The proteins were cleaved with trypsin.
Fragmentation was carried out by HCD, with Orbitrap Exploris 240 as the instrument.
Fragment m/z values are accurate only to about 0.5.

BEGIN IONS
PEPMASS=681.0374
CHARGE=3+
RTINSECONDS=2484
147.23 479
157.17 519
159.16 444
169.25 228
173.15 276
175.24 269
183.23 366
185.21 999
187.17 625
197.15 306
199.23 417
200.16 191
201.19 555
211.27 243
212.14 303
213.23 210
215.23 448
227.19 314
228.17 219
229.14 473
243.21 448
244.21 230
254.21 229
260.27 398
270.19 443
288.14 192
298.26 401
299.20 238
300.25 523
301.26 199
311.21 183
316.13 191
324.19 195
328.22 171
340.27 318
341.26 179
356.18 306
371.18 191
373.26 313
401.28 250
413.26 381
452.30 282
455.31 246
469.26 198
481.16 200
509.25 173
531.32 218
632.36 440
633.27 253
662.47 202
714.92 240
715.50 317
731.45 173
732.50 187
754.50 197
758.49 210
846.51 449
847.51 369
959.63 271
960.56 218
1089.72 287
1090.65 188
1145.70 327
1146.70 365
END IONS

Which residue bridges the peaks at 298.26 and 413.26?
The distance between the peaks is 115.00, which fits the residue mass of aspartate (D), 115.03.

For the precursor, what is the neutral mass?
Neutral mass: 2040.090 Da; formula: (m/z − 1.00728) × 3.

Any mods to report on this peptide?
Yes; acetylation on the N-terminus.

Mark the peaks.
147.23  y1
260.27  y2
373.26  y3
187.17  y3^2
1089.72  y10
714.92  y13^2
758.49  y14^2
185.21  b2
298.26  b3
413.26  b4
157.17  a2
270.19  a3
1090.65  y10 iso1

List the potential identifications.
[+42.0106]-AAIDISPNKDGGVMKEIIK - confident, 99%

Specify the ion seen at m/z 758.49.
The identity of the m/z 758.49 peak is y14^2: the last 14 residues (SPNKDGGVMKEIIK), charge 2+.

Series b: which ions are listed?
b2, b3 and b4.